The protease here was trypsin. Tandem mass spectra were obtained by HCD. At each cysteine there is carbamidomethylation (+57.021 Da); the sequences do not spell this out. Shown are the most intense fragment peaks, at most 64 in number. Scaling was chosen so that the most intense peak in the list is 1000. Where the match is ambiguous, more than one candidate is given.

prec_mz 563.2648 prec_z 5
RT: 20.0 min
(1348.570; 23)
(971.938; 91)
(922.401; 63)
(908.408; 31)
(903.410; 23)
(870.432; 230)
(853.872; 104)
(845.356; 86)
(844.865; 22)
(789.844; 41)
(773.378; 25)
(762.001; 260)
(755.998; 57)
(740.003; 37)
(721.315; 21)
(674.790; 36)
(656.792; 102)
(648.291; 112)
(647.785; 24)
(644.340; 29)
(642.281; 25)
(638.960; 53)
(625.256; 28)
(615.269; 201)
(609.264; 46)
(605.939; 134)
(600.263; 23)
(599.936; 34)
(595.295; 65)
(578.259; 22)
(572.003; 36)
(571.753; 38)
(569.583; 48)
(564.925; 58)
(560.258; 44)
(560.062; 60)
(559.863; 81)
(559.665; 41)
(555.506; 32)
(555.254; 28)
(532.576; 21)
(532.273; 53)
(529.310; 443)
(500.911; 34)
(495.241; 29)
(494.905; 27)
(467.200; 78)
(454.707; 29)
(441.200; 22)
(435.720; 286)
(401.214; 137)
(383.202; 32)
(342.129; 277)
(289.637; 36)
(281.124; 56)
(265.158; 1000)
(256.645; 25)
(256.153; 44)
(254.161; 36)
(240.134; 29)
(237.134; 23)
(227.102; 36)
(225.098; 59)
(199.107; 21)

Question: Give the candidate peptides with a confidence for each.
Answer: HSNQKPSETSTDEHQHVPEDPREK (secure)

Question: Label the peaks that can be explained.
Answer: y4++ 265.158, y4 529.310, y7++ 435.720, int(PED) 342.129, b20+++ 762.001, y7 870.432, b16+++ 615.269, b17+++ 648.291, b15++ 853.872, b12++ 656.792, b17++ 971.938, b15-NH3++ 845.356, precursor-NH3^5 559.863, b4 467.200, b5 595.295, b16++ 922.401, precursor-NH3^5 isotope 560.062, b2 225.098, b15+++ 569.583, y4-H2O++ 256.153, precursor-NH3^5 2nd isotope 560.258, b14++ 789.844, precursor-H2O^5 559.665, y19+++ 740.003, int(PR) 254.161, int(PE) 227.102, b5-NH3++ 289.637, y12+++ 500.911, int(PRE) 383.202, y5 644.340, y6 773.378, y4-NH3++ 256.645, b12-H2O++ 647.785, int(HV) 237.134, int(VPED) 441.200, b15-H2O++ 844.865, int(PE-CO) 199.107, b13++ 721.315

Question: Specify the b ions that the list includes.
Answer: b2, b4, b5, b12, b13, b14, b15, b16, b17 and b20.